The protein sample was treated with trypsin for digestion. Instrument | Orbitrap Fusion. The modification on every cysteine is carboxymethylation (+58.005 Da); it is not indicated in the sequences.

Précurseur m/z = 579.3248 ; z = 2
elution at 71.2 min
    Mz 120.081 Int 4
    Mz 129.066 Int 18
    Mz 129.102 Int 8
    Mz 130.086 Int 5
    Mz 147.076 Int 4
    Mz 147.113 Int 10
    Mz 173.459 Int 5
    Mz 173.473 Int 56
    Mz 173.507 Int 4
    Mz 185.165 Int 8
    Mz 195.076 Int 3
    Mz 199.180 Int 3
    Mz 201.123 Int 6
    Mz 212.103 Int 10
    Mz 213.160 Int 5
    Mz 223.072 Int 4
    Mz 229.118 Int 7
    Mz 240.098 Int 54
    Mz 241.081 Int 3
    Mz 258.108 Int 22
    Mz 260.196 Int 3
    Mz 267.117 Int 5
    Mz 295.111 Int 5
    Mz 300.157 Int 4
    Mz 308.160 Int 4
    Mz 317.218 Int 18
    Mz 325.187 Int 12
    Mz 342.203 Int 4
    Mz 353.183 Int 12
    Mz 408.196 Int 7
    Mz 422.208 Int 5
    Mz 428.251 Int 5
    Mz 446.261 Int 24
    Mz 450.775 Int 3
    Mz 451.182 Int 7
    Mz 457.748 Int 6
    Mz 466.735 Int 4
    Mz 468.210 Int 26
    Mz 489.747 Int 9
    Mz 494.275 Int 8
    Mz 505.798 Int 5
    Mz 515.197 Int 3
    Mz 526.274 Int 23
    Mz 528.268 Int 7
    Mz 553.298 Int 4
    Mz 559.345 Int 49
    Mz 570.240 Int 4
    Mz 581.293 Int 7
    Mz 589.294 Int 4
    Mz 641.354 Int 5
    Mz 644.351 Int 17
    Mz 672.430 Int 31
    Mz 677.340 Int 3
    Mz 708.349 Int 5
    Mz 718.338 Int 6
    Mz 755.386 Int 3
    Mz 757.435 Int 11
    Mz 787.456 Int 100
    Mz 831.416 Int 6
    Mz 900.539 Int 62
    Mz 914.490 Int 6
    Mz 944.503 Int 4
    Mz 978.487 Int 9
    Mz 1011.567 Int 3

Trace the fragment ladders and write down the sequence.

For the precursor at m/z 579.3248 in charge state 2+, the neutral mass is 1156.635 Da.

Beginning at water plus a proton (19.018), read the y ions from the C-terminus:
y1 147.113: +128.095 = K
y2 260.196: +113.083 = L/I
y3 317.218: +57.022 = G
y4 446.261: +129.043 = E
y5 559.345: +113.084 = L/I
y6 672.430: +113.085 = L/I
y7 787.456: +115.026 = D
y8 900.539: +113.083 = L/I
Subtracting the last y ion from MH+: 257.10 = a gap that may be A + W, or E + Q (this step gives no order)

Sequence with mass gaps: (257.10 Da)LDLLEGLK. I and L are not distinguished.

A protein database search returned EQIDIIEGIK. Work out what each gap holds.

257.10 = EQ (calculated 257.101)
Total: 1156.634 Da calculated, 1156.635 Da from the precursor.

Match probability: 99%
Ions assigned: 787.456 [y_7+], 900.539 [y_8+], 240.098 [b_2-H2O+], 559.345 [y_5+], 672.430 [y_6+], 468.210 [b_4-H2O+], 446.261 [y_4+], 258.108 [b_2+], 317.218 [y_3+], 353.183 [b_3-H2O+], 147.113 [y_1+], 129.102 [y_1-H2O+], 229.118 [int ID], 581.293 [b_5-H2O+], 201.123 [int ID-CO], 505.798 [y_9-H2O++], 428.251 [y_4-H2O+], 130.086 [y_1-NH3+], 300.157 [int IEG], 342.203 [int IDI], 260.196 [y_2+], 1011.567 [y_9-NH3+], 241.081 [b_2-NH3+], 450.775 [y_8++]